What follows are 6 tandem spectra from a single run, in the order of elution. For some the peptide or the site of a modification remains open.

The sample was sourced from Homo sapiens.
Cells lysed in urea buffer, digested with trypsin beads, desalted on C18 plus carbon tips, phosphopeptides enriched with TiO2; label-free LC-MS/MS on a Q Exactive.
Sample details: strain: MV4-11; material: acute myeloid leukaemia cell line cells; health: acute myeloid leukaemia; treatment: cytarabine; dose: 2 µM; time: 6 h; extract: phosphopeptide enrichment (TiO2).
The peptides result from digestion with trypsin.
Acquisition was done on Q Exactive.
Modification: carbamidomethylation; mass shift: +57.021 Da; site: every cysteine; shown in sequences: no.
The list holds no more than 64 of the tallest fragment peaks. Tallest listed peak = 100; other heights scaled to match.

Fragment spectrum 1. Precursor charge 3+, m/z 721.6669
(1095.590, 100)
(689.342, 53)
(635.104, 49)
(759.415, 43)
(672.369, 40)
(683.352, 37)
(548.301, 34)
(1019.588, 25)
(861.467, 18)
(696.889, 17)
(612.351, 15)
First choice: [Gln->pyro-Glu]-QFDSSGS[Phospho]PAKPHTTLQVSGR [0.55]; or something else [0.45]
Explained peaks: 548.301 -> y10^2 | 612.351 -> y11^2 | 759.415 -> y15-H3PO4^2 | 861.467 -> y8 | 1095.590 -> y10

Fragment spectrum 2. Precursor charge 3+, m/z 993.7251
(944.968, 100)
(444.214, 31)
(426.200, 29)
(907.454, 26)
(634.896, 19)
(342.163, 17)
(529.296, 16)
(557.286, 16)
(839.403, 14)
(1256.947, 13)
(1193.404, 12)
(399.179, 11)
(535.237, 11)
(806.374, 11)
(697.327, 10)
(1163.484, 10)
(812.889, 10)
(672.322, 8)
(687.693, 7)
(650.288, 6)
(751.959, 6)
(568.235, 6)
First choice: unidentified

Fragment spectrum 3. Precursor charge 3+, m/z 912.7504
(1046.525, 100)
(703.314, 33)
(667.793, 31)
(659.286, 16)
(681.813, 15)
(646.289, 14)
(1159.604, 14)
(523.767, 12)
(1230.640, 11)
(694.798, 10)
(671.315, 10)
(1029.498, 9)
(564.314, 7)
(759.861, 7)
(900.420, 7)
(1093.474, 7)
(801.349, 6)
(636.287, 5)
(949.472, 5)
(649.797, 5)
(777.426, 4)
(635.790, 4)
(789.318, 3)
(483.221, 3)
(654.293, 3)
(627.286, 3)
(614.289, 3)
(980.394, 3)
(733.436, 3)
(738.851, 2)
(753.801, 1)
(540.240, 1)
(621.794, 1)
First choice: unassigned

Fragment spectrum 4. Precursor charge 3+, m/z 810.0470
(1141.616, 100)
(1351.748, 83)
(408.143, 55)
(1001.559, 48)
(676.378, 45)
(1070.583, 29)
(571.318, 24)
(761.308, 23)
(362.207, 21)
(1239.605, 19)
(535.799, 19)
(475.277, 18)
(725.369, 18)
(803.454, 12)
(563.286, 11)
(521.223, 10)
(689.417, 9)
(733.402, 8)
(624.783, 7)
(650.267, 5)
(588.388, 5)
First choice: DYEIESQNPLAS[Phospho]PTNTLLGSAK [0.99]
Mods: phosphorylation on S12; Bond coverage: 9 of 21; Protein match: FMR1-interacting protein NUFIP2 (NUFIP2, Q7Z417)
Explained peaks: 362.207 -> y4 | 408.143 -> b3 | 521.223 -> b4 | 535.799 -> y11-H3PO4^2 | 571.318 -> y12-H3PO4^2 | 650.267 -> b5 | 676.378 -> y14-H3PO4^2 | 689.417 -> y7 | 725.369 -> y14^2 | 733.402 -> y15-H3PO4^2 | 803.454 -> y8 | 1001.559 -> y10 | 1070.583 -> y11-H3PO4 | 1141.616 -> y12-H3PO4 | 1239.605 -> y12 | 1351.748 -> y14-H3PO4

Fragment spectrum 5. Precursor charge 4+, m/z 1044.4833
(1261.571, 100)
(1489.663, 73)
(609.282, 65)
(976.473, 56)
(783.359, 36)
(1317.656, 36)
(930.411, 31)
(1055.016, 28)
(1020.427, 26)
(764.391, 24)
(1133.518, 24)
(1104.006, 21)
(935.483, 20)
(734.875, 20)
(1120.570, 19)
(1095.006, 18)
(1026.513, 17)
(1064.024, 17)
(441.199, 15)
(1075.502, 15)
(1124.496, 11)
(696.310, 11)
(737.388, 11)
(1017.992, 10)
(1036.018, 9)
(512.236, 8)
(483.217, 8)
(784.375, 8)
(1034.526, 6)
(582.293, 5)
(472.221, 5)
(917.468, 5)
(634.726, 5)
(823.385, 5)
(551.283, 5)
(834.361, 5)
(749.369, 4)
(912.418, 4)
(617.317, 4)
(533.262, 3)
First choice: LAEAPSPAPTPSPTPVEDLGPQTSTS[Phospho]PGRLS[Phospho]PDFAEELR [0.45]; or LAEAPSPAPTPSPTPVEDLGPQTS[Phospho]TSPGRLS[Phospho]PDFAEELR [0.15]; or LAEAPSPAPTPSPTPVEDLGPQTST[Phospho]SPGRLS[Phospho]PDFAEELR [0.10]; or LAEAPSPAPTPSPT[Phospho]PVEDLGPQTSTSPGRLS[Phospho]PDFAEELR [0.10]; or something else [0.20]
Explained peaks under the best match: 441.199 -> internal PVED | 551.283 -> b6-H2O | 617.317 -> y5 | 734.875 -> y13-H3PO4^2 | 737.388 -> b8 | 764.391 -> y6 | 912.418 -> y16-H3PO4^2 | 917.468 -> b10-H2O | 935.483 -> b10 | 976.473 -> y8 | 1075.502 -> y19-H3PO4^2 | 1104.006 -> y20-H3PO4^2 | 1124.496 -> y19^2 | 1317.656 -> b14

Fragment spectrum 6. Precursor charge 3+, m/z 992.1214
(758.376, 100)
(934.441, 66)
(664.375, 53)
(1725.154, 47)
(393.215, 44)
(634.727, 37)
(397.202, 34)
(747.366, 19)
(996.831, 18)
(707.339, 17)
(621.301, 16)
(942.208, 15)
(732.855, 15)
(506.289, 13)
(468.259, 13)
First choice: [Gln->pyro-Glu]-QLPALDGSLMGPES[Phospho]PPAQEEEAPVSPHK [0.60]; or something else [0.40]
Explained peaks: 393.215 -> b4 | 468.259 -> y4 | 506.289 -> b5 | 664.375 -> y6 | 747.366 -> b8-H2O | 758.376 -> y14^2 | 934.441 -> y18-H3PO4^2